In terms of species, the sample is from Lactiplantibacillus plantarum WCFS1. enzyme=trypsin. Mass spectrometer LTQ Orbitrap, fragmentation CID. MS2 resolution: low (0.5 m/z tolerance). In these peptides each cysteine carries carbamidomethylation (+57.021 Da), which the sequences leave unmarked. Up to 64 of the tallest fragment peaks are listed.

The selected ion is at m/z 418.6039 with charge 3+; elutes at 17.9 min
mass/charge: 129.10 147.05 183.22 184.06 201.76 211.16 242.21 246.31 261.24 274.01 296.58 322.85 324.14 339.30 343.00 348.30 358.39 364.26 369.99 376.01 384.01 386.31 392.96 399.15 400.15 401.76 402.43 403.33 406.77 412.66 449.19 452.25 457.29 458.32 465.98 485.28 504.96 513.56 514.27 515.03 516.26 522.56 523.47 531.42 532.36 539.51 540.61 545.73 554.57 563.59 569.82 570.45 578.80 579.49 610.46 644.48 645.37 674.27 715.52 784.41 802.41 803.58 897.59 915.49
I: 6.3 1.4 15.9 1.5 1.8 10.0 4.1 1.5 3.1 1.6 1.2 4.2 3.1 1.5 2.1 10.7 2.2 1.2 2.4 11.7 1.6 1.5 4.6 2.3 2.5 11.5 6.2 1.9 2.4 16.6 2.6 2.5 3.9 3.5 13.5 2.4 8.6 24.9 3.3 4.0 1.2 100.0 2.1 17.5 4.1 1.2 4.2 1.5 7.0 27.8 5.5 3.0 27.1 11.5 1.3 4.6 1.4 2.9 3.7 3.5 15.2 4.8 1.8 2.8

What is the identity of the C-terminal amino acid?
K = lysine.

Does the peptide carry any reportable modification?
No modification to report.

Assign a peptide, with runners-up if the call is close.
  PIIKSAIERVK (high, 99%)

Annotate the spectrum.
402.43 [y3 +RVK] | 531.42 [y4 +E] | 644.48 [y5 +I] | 322.85 [y5^2] | 715.52 [y6 +A] | 358.39 [y6^2] | 802.41 [y7 +S] | 401.76 [y7^2] | 465.98 [y8^2 +K] | 522.56 [y9^2 +I] | 578.80 [y10^2 +I] | 211.16 [b2 +PI] | 324.14 [b3 +I] | 452.25 [b4 +K] | 610.46 [b6 +SA] | 504.96 [b9^2 +IER] | 554.57 [b10^2 +V] | 513.56 [y9-H2O^2] | 183.22 [a2] | 412.66 [precursor-H2O^3] | 403.33 [y3 iso1] | 532.36 [y4 iso1] | 645.37 [y5 iso1] | 803.58 [y7 iso1]

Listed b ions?
b2, b3, b4, b6, b9 and b10.

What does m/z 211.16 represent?
The peak at m/z 211.16 is assigned to b2, which represents the first 2 residues (PI), charge 1+.

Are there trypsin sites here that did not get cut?
The number of missed sites is 2: after K4 and R9.

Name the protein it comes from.
Small ribosomal subunit protein bS20 (rpsT, Q88VD4), residues 2 to 12.